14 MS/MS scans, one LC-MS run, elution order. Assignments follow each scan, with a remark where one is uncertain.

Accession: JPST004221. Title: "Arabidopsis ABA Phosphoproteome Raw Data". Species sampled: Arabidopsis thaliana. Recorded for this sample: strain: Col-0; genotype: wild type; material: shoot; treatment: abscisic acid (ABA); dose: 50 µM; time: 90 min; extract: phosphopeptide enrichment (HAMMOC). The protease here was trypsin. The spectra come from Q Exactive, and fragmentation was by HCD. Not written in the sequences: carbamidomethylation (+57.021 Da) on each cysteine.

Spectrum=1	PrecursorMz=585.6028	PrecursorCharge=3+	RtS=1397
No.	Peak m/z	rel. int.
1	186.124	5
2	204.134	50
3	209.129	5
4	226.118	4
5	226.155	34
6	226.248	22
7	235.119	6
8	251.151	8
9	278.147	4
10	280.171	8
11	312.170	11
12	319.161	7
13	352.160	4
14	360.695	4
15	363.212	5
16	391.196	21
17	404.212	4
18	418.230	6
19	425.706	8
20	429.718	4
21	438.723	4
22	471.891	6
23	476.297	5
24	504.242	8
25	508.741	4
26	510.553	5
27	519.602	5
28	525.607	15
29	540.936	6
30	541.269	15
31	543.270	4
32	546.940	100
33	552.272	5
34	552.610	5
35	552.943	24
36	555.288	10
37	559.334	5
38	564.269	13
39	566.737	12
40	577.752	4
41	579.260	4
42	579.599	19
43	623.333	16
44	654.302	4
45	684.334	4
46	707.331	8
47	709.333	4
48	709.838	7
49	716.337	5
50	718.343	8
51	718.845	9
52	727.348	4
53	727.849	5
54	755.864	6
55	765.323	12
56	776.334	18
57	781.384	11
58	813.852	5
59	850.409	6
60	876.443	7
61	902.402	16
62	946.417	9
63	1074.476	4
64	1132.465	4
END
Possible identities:
1) KPHLM[+15.9949]PSS[+79.9663]PEHVDGK (98%)
What each peak is: 186.124 y2-H2O | 204.134 y2 | 209.129 b2-NH3 | 226.155 b2 | 235.119 internal-PH | 251.151 internal-HL | 278.147 y5(2+) | 312.170 b5(2+) | 319.161 y3 | 352.160 internal-HVD | 360.695 b6(2+) | 363.212 b3 | 391.196 y7(2+) | 404.212 b7(2+) | 418.230 y4 | 425.706 y8-H3PO4(2+) | 438.723 b8-H3PO4(2+) | 476.297 b4 | 510.553 y13(3+) | 552.943 precursor-H3PO4(3+) | 555.288 y5 | 559.334 b5-CH4SO | 564.269 precursor-CH4SO(3+) | 566.737 y10(2+) | 579.599 precursor-H2O(3+) | 623.333 b5 | 684.334 y6 | 716.337 y13-H3PO4(2+) | 727.348 b13-H3PO4(2+) | 727.849 b13-H3PO4(2+) iso1 | 755.864 b14-H3PO4(2+) | 765.323 y13(2+) | 776.334 b13(2+) | 781.384 y7 | 813.852 y14(2+) | 850.409 y8-H3PO4 | 876.443 b8-H3PO4 | 1132.465 y10

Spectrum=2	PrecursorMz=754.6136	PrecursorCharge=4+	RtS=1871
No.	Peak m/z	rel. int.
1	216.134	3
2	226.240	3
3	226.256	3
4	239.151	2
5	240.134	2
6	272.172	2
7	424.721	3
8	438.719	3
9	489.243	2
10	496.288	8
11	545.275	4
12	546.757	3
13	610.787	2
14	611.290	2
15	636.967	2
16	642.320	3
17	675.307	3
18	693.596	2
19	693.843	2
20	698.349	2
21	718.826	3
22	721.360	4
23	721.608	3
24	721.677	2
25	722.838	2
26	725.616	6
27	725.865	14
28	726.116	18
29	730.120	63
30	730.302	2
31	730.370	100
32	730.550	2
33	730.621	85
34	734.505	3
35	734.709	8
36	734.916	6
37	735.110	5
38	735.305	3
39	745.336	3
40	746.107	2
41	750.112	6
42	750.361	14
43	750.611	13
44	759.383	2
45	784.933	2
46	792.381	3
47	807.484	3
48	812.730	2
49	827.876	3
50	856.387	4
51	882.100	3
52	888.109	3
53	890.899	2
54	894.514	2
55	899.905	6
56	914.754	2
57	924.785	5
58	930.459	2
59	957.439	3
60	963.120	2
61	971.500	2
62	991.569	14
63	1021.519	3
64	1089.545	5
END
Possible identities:
1) KQQEQPHTDQESAFGSKPS[+79.9663]PARPVSAK (55%)
2) KQQEQPHTDQESAFGSKPSPARPVS[+79.9663]AK (40%)
What each peak is, taking the likeliest candidate: 239.151 b2-H2O | 240.134 b2-NH3 | 438.719 b7(2+) | 489.243 b8(2+) | 496.288 y10-H3PO4(2+) | 545.275 y10(2+) | 546.757 b9(2+) | 610.787 b10(2+) | 611.290 b10(2+) iso1 | 642.320 b5 | 675.307 b11(2+) | 718.826 b12(2+) | 721.360 b6-H2O | 730.120 precursor-H3PO4(4+) | 730.370 precursor-H3PO4(4+) iso1 | 730.621 precursor-H3PO4(4+) iso2 | 745.336 b13-H2O(2+) | 750.112 precursor-H2O(4+) | 750.361 precursor-NH3(4+) | 750.611 precursor-NH3(4+) iso1 | 784.933 y16-H3PO4(2+) | 807.484 y8-H2O | 827.876 b14(2+) | 856.387 b15(2+) | 890.899 b16-H2O(2+) | 894.514 y9-H3PO4 | 899.905 b16(2+) | 963.120 y26(3+) | 991.569 y10-H3PO4 | 1021.519 y20-H3PO4(2+) | 1089.545 y10

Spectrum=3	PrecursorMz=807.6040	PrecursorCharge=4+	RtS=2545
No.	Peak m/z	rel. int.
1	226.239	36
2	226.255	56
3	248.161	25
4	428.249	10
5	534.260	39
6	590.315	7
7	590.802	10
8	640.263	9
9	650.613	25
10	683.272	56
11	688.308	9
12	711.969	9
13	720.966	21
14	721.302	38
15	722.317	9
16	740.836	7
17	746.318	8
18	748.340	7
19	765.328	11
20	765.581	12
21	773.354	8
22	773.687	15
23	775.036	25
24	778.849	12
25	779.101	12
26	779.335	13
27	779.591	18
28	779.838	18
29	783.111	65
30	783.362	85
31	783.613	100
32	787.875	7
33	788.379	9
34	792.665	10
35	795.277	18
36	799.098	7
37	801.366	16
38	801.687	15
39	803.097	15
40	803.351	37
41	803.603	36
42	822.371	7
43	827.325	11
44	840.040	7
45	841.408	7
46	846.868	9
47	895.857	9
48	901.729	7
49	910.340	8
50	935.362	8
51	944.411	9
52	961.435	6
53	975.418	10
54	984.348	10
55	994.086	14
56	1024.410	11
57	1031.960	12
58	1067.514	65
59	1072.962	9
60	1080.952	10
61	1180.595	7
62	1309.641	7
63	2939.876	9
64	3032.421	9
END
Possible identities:
1) LGKES[+79.9663]DAEPDRMEDHQELPENHNVETK (90%)
What each peak is: 248.161 y2 | 428.249 b4 | 534.260 y9(2+) | 590.315 y5 | 590.802 y10(2+) | 640.263 b16(3+) | 683.272 b17(3+) | 720.966 b18(3+) | 721.302 b18(3+) iso1 | 773.354 y19(3+) | 773.687 y19(3+) iso1 | 779.335 y26(4+) | 779.591 y26(4+) iso1 | 779.838 y26(4+) iso2 | 783.111 precursor-H3PO4(4+) | 783.362 precursor-H3PO4(4+) iso1 | 783.613 precursor-H3PO4(4+) iso2 | 787.875 y13(2+) | 788.379 y13(2+) iso1 | 803.097 precursor-H2O(4+) | 803.351 precursor-NH3(4+) | 803.603 precursor-NH3(4+) iso1 | 827.325 b14(2+) | 840.040 y21(3+) | 841.408 y7 | 846.868 b15-H3PO4(2+) | 895.857 b15(2+) | 994.086 b25(3+) | 1024.410 b17(2+) | 1031.960 b18-H3PO4(2+) | 1067.514 y9 | 1080.952 b18(2+) | 1180.595 y10 | 1309.641 y11

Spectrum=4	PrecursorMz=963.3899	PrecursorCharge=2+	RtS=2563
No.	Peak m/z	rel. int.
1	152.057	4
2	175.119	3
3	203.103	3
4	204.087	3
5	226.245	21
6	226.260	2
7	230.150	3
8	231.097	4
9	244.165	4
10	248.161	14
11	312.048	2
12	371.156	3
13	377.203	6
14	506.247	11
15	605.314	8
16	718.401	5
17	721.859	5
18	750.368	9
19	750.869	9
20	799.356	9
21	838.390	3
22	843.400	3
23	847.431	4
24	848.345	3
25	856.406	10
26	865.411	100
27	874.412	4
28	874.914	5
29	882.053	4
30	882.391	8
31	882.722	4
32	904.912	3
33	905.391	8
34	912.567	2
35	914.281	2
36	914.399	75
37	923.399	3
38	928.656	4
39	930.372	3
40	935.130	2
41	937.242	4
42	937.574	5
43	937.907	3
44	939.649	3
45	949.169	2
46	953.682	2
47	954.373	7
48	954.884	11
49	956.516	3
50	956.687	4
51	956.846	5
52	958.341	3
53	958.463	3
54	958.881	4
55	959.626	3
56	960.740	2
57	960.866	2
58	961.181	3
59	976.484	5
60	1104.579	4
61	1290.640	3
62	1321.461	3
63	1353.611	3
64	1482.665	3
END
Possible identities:
1) TEGT[+79.9663]S[+79.9663]GEKEEIVEETK (99%)
What each peak is: 203.103 a2 | 230.150 y2-H2O | 231.097 b2 | 248.161 y2 | 371.156 b4-H3PO4 | 377.203 y3 | 506.247 y4 | 605.314 y5 | 718.401 y6 | 799.356 y14-H3PO4(2+) | 848.345 y14(2+) | 914.399 precursor-H3PO4(2+) | 954.884 precursor-NH3(2+) | 976.484 y8 | 1104.579 y9 | 1290.640 y11 | 1321.461 b11

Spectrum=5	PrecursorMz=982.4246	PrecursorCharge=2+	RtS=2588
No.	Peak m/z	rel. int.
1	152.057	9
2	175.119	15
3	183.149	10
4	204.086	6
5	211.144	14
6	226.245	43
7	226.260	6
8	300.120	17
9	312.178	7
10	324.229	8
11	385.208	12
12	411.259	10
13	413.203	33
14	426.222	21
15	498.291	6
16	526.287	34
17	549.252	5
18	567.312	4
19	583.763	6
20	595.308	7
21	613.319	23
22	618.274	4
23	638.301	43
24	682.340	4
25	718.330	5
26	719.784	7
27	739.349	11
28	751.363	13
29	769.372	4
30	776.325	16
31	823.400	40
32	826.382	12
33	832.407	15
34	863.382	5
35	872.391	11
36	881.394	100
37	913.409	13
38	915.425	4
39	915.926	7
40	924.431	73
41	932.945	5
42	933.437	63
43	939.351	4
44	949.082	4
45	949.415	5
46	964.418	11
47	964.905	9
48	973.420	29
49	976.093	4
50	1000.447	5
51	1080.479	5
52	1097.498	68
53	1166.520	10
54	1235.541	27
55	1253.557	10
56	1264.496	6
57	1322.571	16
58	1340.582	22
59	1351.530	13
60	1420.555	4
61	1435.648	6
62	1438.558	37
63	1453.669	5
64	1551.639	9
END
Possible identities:
1) SDPLLSSS[+79.9663]PSSSTPDNHR (99%)
What each peak is: 175.119 y1 | 183.149 internal-PL-CO | 211.144 internal-PL | 300.120 b3 | 312.178 y2 | 324.229 internal-PLL | 385.208 a4 | 411.259 internal-PLLS | 413.203 b4 | 426.222 y3 | 498.291 a5 | 526.287 b5 | 549.252 y10(2+) | 583.763 y11-H3PO4(2+) | 595.308 b6-H2O | 613.319 b6 | 638.301 y5 | 682.340 b7-H2O | 719.784 y13(2+) | 739.349 y6 | 769.372 b8-H3PO4 | 776.325 y14(2+) | 826.382 y7 | 832.407 y16-H3PO4(2+) | 872.391 y16-H2O(2+) | 881.394 y16(2+) | 913.409 y8 | 933.437 precursor-H3PO4(2+) | 973.420 precursor-H2O(2+) | 1000.447 y9 | 1080.479 y10-NH3 | 1097.498 y10 | 1166.520 y11-H3PO4 | 1253.557 y12-H3PO4 | 1264.496 y11 | 1340.582 y13-H3PO4 | 1351.530 y12 | 1420.555 y13-H2O | 1438.558 y13 | 1453.669 y14-H3PO4 | 1551.639 y14

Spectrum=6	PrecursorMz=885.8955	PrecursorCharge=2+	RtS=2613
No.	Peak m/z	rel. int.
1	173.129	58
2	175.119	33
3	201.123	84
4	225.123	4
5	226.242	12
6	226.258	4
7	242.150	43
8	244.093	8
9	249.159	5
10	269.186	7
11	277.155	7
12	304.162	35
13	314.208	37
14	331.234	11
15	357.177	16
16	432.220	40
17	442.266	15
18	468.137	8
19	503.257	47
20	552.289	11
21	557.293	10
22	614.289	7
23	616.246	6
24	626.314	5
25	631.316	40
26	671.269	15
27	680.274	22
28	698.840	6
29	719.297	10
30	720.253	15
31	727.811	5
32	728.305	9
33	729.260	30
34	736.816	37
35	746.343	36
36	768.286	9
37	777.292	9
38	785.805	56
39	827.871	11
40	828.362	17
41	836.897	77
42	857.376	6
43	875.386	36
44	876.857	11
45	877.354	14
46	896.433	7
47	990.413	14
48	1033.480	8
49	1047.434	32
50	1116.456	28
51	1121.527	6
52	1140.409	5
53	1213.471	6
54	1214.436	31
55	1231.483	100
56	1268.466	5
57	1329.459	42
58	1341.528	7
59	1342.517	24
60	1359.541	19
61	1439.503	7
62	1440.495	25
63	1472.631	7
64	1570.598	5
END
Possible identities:
1) YLVTYHSQEPS[+79.9663]NPR (65%)
2) YLVTYHS[+79.9663]QEPSNPR (20%)
3) YLVT[+79.9663]YHSQEPSNPR (5%)
What each peak is, taking the likeliest candidate: 175.119 y1 | 249.159 a2 | 277.155 b2 | 552.289 y5-H3PO4 | 698.840 y12-H3PO4(2+) | 836.897 precursor-H3PO4(2+) | 896.433 y8-H3PO4 | 1033.480 y9-H3PO4 | 1121.527 b9

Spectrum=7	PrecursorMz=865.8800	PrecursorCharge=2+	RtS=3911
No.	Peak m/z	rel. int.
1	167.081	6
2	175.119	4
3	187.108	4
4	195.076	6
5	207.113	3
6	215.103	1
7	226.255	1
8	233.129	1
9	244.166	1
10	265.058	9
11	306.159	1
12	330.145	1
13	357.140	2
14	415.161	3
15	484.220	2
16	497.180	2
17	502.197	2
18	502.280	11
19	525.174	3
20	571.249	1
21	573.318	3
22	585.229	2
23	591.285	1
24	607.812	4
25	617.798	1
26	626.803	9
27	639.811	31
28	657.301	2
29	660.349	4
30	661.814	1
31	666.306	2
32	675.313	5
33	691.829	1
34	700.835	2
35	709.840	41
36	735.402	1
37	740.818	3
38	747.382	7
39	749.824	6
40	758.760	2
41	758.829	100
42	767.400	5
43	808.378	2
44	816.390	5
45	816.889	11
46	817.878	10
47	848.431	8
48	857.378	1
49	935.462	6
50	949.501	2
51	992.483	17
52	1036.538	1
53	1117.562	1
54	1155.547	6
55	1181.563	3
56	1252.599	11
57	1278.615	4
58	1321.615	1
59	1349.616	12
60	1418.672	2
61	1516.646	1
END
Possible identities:
1) DVPS[+79.9663]PYGSTSSAPVMR (99%)
What each peak is: 175.119 y1 | 187.108 a2 | 215.103 b2 | 265.058 internal-PS[+79.9663] | 306.159 y2 | 502.280 y4 | 525.174 internal-PS[+79.9663]PY | 573.318 y5 | 617.798 y12-H2O(2+) | 626.803 y12(2+) | 660.349 y6 | 709.840 y14-H3PO4(2+) | 747.382 y7 | 749.824 y14-H2O(2+) | 758.829 y14(2+) | 816.889 precursor-H3PO4(2+) | 848.431 y8 | 935.462 y9 | 992.483 y10 | 1155.547 y11 | 1252.599 y12 | 1321.615 y13-H3PO4 | 1418.672 y14-H3PO4 | 1516.646 y14

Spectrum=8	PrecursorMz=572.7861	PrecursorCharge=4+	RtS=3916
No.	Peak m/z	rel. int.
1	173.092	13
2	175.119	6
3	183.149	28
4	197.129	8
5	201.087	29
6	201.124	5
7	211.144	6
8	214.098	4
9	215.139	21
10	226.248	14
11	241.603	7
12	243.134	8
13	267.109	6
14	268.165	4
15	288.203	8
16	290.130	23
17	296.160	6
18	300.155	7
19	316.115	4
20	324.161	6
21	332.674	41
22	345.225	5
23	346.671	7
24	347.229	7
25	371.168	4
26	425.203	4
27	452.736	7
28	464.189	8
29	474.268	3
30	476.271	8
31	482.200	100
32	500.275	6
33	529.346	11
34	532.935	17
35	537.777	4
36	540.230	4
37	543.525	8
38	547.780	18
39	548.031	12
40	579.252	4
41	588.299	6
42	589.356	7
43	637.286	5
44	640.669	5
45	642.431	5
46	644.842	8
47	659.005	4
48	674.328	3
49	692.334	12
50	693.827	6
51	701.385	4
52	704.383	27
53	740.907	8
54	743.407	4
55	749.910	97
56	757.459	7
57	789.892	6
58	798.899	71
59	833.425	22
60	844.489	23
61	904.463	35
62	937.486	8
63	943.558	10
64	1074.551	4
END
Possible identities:
1) HESQPIPLLTHGHTVS[+79.9663]GEIR (75%)
2) HESQPIPLLTHGHT[+79.9663]VSGEIR (25%)
What each peak is, taking the likeliest candidate: 175.119 y1 | 183.149 internal-PI-CO | 197.129 internal-LT-H2O | 201.124 internal-TV | 211.144 internal-PI | 215.139 internal-LT | 241.603 b4(2+) | 243.134 internal-EI | 267.109 b2 | 288.203 y2 | 290.130 b5(2+) | 300.155 internal-GEI | 346.671 b6(2+) | 464.189 b4-H2O | 474.268 y4 | 482.200 b4 | 532.935 y14(3+) | 537.777 y10-H3PO4(2+) | 579.252 b5 | 588.299 y11-H3PO4(2+) | 637.286 y11(2+) | 644.842 y12-H3PO4(2+) | 674.328 b6-H2O | 692.334 b6 | 693.827 y12(2+) | 701.385 y13-H3PO4(2+) | 743.407 y7-H3PO4 | 749.910 y14-H3PO4(2+) | 789.892 y14-H2O(2+) | 798.899 y14(2+) | 937.486 y9-H3PO4 | 1074.551 y10-H3PO4

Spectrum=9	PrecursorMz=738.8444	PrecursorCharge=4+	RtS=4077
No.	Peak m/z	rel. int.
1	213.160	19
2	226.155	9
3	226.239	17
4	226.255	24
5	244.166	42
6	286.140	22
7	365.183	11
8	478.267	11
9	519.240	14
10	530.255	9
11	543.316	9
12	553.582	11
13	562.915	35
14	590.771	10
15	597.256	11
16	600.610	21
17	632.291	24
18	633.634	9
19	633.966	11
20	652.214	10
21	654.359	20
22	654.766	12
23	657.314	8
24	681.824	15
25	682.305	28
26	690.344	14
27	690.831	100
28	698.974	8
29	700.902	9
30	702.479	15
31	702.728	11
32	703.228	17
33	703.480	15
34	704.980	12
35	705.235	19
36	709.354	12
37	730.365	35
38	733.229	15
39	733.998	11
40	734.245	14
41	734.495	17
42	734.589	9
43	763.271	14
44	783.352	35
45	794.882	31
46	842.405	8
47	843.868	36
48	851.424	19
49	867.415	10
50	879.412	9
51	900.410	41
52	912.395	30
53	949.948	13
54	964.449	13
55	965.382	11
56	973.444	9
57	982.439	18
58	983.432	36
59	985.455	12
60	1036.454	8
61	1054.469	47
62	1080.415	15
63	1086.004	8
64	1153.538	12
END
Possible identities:
1) IVSENST[+79.9663]PVHHNYQIVAAETYEQDK (40%)
2) IVSENS[+79.9663]TPVHHNYQIVAAETYEQDK (20%)
3) IVS[+79.9663]ENSTPVHHNYQIVAAETYEQDK (15%)
4) LVS[+79.9663]ENSTPVHHNYQIVAAETYEQDK (15%)
What each peak is, taking the likeliest candidate: 213.160 b2 | 519.240 y4 | 562.915 b14(3+) | 600.610 b15(3+) | 633.634 b16(3+) | 633.966 b16(3+) iso1 | 657.314 b17(3+) | 682.305 y5 | 734.589 precursor-NH3(4+) | 783.352 y6 | 794.882 b14-H3PO4(2+) | 843.868 b14(2+) | 851.424 b15-H3PO4(2+) | 900.410 b15(2+) | 912.395 y7 | 949.948 b16(2+) | 964.449 y16-H2O(2+) | 983.432 y8 | 985.455 b17(2+) | 1036.454 y9-H2O | 1054.469 y9 | 1153.538 y10

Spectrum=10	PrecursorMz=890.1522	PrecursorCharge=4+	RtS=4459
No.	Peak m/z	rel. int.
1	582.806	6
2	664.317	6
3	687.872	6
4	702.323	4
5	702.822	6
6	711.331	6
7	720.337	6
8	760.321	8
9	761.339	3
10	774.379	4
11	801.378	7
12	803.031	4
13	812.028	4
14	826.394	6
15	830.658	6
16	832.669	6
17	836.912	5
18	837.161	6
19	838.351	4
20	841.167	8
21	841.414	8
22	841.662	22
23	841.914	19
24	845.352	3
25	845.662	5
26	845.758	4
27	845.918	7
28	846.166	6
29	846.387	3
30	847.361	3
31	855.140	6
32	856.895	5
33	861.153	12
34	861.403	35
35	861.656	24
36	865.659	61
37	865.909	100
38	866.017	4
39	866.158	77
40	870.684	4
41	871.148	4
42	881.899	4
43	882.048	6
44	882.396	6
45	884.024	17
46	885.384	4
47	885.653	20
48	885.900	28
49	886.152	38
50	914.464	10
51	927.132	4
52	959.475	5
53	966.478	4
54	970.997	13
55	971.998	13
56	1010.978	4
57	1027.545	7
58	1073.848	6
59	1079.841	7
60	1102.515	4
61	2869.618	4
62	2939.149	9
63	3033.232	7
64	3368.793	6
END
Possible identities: unknown

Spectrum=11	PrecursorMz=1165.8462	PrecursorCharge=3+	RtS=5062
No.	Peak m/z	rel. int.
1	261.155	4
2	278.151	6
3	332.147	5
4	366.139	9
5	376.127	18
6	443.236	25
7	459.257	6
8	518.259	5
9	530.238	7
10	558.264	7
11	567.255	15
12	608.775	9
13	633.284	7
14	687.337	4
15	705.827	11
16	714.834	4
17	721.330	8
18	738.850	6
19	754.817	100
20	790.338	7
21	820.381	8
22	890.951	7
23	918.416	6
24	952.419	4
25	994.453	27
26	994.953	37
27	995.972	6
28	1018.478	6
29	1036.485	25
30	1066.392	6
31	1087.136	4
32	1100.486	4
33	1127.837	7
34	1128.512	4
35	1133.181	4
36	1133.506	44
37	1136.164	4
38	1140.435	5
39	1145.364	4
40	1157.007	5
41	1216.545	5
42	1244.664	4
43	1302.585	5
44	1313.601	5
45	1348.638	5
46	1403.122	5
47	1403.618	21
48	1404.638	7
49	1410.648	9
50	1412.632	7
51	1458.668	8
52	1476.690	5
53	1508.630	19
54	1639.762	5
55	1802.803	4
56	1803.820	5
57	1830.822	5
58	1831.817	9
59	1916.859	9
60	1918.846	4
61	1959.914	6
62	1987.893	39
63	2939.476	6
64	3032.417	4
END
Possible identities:
1) [-17.0265]-QPPSHPPPGSAPSQQYYNAPPT[+79.9663]PPSMYDGPGGR (90%)
What each peak is: 278.151 a3 | 376.127 internal-PPT[+79.9663] | 443.236 y5 | 530.238 b5 | 558.264 y6 | 567.255 y11(2+) | 608.775 y12-H3PO4(2+) | 705.827 y14-H3PO4(2+) | 721.330 y7 | 738.850 b15(2+) | 754.817 y14(2+) | 790.338 y15(2+) | 820.381 b16(2+) | 994.453 b19(2+) | 994.953 b19(2+) iso1 | 1018.478 b11-H2O | 1036.485 b11 | 1133.181 precursor-H3PO4(3+) | 1133.506 y11 | 1216.545 y12-H3PO4 | 1313.601 y13-H3PO4 | 1348.638 b14 | 1410.648 y14-H3PO4 | 1458.668 b15-H2O | 1476.690 b15 | 1508.630 y14 | 1639.762 b16 | 1802.803 b17 | 1803.820 b17 iso1 | 1916.859 b18 | 1959.914 a19 | 1987.893 b19

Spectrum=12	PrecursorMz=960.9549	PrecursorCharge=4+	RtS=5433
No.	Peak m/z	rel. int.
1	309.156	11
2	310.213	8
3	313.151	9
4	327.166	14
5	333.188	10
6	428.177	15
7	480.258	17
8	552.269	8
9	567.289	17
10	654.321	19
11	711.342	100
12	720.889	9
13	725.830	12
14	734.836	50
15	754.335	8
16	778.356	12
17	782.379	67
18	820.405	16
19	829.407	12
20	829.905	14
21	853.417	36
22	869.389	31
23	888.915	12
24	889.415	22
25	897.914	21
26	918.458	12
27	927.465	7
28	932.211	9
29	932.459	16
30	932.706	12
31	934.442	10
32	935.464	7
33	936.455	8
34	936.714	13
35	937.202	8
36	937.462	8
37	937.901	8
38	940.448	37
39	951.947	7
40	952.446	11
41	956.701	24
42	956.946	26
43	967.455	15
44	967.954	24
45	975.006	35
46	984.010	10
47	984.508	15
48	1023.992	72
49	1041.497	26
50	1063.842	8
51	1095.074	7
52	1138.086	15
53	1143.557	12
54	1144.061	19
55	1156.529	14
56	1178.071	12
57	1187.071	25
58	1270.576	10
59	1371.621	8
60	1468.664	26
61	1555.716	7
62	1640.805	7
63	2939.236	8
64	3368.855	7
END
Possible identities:
1) S[+79.9663]KDNLYEQKPEEPVPVIPAASPTNDTSAAGSSFASR (99%)
What each peak is: 310.213 internal-PVI | 313.151 b3-H3PO4 | 327.166 internal-PAAS | 333.188 y3 | 428.177 internal-PTND | 480.258 y4 | 552.269 internal-PEEPV | 567.289 y5 | 654.321 y6 | 711.342 y7 | 725.830 y15-H2O(2+) | 734.836 y15(2+) | 778.356 y16(2+) | 782.379 y8 | 820.405 b14-H3PO4(2+) | 853.417 y9 | 869.389 b14(2+) | 888.915 y19-H2O(2+) | 889.415 y19-H2O(2+) iso1 | 897.914 y19(2+) | 918.458 b16-H3PO4(2+) | 936.455 precursor-H3PO4(4+) | 936.714 precursor-H3PO4(4+) iso1 | 940.448 y10 | 956.701 precursor-NH3(4+) | 956.946 precursor-NH3(4+) iso1 | 967.455 b16(2+) | 967.954 b16(2+) iso1 | 975.006 b17-H3PO4(2+) | 1023.992 b17(2+) | 1041.497 y11 | 1138.086 b21-H3PO4(2+) | 1143.557 b20(2+) | 1144.061 b20(2+) iso1 | 1156.529 y12 | 1178.071 b21-H2O(2+) | 1187.071 b21(2+) | 1270.576 y13 | 1371.621 y14 | 1468.664 y15 | 1555.716 y16

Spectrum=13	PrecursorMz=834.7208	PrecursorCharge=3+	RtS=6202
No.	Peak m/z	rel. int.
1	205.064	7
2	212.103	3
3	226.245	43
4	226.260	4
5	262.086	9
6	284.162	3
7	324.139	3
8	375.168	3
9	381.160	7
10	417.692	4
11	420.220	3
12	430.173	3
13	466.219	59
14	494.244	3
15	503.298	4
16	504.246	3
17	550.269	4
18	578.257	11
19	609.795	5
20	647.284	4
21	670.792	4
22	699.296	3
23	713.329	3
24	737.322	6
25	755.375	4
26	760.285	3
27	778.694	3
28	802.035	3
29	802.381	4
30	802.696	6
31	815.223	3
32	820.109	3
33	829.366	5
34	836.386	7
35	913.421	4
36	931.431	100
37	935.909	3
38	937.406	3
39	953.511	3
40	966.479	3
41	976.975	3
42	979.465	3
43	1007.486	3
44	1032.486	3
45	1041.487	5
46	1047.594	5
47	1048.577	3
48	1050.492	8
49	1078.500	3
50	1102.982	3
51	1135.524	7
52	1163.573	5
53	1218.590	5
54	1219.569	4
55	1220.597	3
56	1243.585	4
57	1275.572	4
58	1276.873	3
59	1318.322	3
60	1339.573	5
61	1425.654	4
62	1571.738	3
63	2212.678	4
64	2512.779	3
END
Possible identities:
1) LTS[+79.9663]PVSSGQLLGM[+15.9949]GFPPGMESTGR (85%)
2) LT[+79.9663]SPVSSGQLLGM[+15.9949]GFPPGMESTGR (15%)
What each peak is, taking the likeliest candidate: 205.064 internal-GM[+15.9949] | 262.086 internal-GM[+15.9949]G | 284.162 b3-H3PO4 | 375.168 internal-LGM[+15.9949]G | 417.692 y8(2+) | 420.220 y4 | 466.219 y9(2+) | 578.257 b5 | 647.284 b6-H2O | 737.322 y7 | 913.421 y9-H2O | 931.431 y9 | 937.406 b9 | 1032.486 b10-H2O | 1050.492 b10 | 1078.500 y10 | 1135.524 y11 | 1163.573 b11 | 1220.597 b12 | 1275.572 y13-CH4SO | 1339.573 y13 | 1571.738 b15

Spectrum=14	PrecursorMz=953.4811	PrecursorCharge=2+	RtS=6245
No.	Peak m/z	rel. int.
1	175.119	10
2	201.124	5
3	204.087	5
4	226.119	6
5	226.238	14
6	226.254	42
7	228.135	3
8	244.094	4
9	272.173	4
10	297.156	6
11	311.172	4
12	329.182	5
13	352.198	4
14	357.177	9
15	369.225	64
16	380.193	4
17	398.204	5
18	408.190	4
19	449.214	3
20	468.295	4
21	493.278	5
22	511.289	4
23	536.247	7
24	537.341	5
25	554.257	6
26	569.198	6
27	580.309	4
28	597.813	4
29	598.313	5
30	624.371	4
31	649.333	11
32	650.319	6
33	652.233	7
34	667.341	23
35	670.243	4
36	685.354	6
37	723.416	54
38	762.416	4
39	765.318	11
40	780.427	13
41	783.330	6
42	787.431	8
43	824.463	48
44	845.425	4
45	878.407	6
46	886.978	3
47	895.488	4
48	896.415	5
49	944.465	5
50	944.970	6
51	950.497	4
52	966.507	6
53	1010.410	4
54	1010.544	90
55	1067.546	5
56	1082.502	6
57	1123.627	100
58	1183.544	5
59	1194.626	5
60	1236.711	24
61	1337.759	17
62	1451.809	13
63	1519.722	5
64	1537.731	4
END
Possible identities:
1) SSS[+79.9663]LNTIIWTPASVPPR (45%)
2) S[+79.9663]SSLNTIIWTPASVPPR (30%)
3) SS[+79.9663]SLNTIIWTPASVPPR (25%)
What each peak is, taking the likeliest candidate: 175.119 y1 | 228.135 internal-LN | 244.094 b3-H3PO4 | 272.173 y2 | 311.172 internal-LNT-H2O | 329.182 internal-LNT | 352.198 y3-NH3 | 357.177 b4-H3PO4 | 369.225 y3 | 468.295 y4 | 569.198 b5 | 652.233 b6-H2O | 670.243 b6 | 685.354 b7-H3PO4 | 723.416 y7 | 765.318 b7-H2O | 783.330 b7 | 824.463 y8 | 878.407 b8-H2O | 896.415 b8 | 944.465 precursor-H2O(2+) | 944.970 precursor-NH3(2+) | 1010.544 y9 | 1082.502 b9 | 1123.627 y10 | 1183.544 b10 | 1236.711 y11 | 1337.759 y12 | 1451.809 y13 | 1519.722 b14-H2O | 1537.731 b14